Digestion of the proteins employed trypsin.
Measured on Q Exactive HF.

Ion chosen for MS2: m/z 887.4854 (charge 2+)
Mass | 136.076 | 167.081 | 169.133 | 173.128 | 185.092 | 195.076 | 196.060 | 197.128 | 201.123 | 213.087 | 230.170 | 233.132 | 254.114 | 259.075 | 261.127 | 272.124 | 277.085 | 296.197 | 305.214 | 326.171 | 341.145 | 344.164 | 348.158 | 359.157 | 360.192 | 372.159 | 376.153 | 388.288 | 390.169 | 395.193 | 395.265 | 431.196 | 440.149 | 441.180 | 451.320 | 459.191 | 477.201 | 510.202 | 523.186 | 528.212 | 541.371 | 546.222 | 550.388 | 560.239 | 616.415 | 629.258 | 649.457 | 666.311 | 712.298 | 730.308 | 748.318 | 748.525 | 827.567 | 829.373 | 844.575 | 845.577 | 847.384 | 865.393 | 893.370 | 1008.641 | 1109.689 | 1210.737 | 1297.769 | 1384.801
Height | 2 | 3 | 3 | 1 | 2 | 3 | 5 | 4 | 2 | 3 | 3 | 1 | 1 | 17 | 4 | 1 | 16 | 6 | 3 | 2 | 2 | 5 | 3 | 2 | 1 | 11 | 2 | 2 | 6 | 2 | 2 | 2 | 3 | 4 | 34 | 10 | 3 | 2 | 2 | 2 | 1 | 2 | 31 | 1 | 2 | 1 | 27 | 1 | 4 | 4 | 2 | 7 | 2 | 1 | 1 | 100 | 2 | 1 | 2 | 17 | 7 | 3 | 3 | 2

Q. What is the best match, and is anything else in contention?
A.
* EM[+15.9949]LSSTTYPVVVK[+304.2071], probability 0.99

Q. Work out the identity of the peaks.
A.
- 136.076: imm. Y
- 169.133: int PV-CO
- 173.128: int LS-CO
- 197.128: int PV
- 201.123: int LS
- 213.087: b2-CH4SO
- 233.132: int M[+15.9949]L-CO
- 259.075: b2-H2O
- 261.127: int M[+15.9949]L
- 277.085: b2
- 296.197: int PVV
- 305.214: tag ion
- 326.171: b3-CH4SO
- 348.158: int M[+15.9949]LS
- 360.192: int YPV
- 372.159: b3-H2O
- 390.169: b3
- 395.265: int PVVV
- 451.320: y1
- 459.191: b4-H2O
- 477.201: b4
- 546.222: b5-H2O
- 550.388: y2
- 649.457: y3
- 748.318: b7-H2O
- 748.525: y4
- 845.577: y5
- 865.393: b8-CH4SO
- 1008.641: y6
- 1109.689: y7
- 1210.737: y8
- 1297.769: y9
- 1384.801: y10